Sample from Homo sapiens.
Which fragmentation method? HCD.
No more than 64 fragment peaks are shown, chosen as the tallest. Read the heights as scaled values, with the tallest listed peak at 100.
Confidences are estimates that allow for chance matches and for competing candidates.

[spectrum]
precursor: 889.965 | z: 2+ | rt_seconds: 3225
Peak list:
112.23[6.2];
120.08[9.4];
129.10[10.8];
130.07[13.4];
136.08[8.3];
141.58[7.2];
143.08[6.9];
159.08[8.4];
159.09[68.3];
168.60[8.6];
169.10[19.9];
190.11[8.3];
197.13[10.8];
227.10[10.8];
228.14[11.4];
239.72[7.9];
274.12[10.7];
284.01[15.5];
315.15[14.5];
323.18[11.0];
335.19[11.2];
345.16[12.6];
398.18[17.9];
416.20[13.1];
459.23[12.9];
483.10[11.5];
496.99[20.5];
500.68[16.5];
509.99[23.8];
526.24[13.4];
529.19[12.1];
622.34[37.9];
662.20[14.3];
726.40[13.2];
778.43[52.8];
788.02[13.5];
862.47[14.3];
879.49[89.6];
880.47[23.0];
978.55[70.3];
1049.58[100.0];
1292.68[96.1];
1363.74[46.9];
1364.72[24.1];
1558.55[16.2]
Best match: AASWAGWAVTGVSSLTSK 99%
Chemical formula: C80H123N21O25
Calculated mass: 1777.8999 Da
Bond coverage: 9 of 17
Protein: N-terminal kinase-like protein (SCYL1, Q96KG9)
Protein positions: 566-583
Species: Homo sapiens
Peak labels: y3+ (335.19), y6+ (622.34), y8+ (778.43), y9+ (879.49), y10+ (978.55), y11+ (1049.58), y13+ (1292.68), y14+ (1363.74), b2+ (143.08), b4+ (416.20), y1-H2O+ (129.10), y9-NH3+ (862.47), b4-H2O+ (398.18), b6-H2O+ (526.24), int. SW (274.12), int. WAG (315.15), int. ASW (345.16), W immonium (159.09)